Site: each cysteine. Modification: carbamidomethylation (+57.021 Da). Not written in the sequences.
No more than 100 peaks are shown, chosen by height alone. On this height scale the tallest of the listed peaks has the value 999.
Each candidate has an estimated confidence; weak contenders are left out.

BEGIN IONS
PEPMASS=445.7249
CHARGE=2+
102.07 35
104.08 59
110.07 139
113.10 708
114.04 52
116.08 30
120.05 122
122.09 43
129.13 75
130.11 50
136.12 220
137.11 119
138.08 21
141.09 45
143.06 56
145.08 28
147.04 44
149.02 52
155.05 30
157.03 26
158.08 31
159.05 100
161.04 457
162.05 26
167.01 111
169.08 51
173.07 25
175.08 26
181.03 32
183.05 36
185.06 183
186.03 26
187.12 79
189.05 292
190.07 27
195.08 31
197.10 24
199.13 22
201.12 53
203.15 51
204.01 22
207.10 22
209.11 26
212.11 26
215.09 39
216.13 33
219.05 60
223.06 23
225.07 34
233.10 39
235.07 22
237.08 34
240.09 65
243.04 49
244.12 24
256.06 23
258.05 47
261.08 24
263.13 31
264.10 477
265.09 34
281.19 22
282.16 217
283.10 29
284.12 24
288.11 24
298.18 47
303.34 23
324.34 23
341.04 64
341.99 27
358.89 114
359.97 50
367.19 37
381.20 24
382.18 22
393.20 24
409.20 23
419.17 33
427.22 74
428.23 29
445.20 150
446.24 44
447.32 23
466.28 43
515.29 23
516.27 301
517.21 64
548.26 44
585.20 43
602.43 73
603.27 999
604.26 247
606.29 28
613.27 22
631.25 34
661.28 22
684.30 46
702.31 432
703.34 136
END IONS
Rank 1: GMVSAYPR(+10.01) - 0.98
Error: -0.3 ppm | Explained intensity: 51% | Bonds covered: 5 of 7 | From protein: DNA replication licensing factor MCM4 (MCM4, P33991) | Observed mass: 889.435 Da | Order not fixed by the main ion series: G1-M2, A5-Y6
Marked peaks:
- 104.08: imm M
- 136.12: imm Y
- 161.04: a(2)
- 167.01: y(1)-H2O
- 185.06: y(1)
- 189.05: b(2)
- 264.10: y(2)-H2O
- 282.16: y(2)
- 288.11: b(3)
- 427.22: y(3)-H2O
- 516.27: y(4)
- 517.21: y(4) 13C
- 603.27: y(5)
- 604.26: y(5) 13C
- 684.30: y(6)-H2O
- 702.31: y(6)
- 703.34: y(6) 13C

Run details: Source organism: Homo sapiens. Measured on Orbitrap Fusion. Fragment m/z values are accurate only to about 0.5.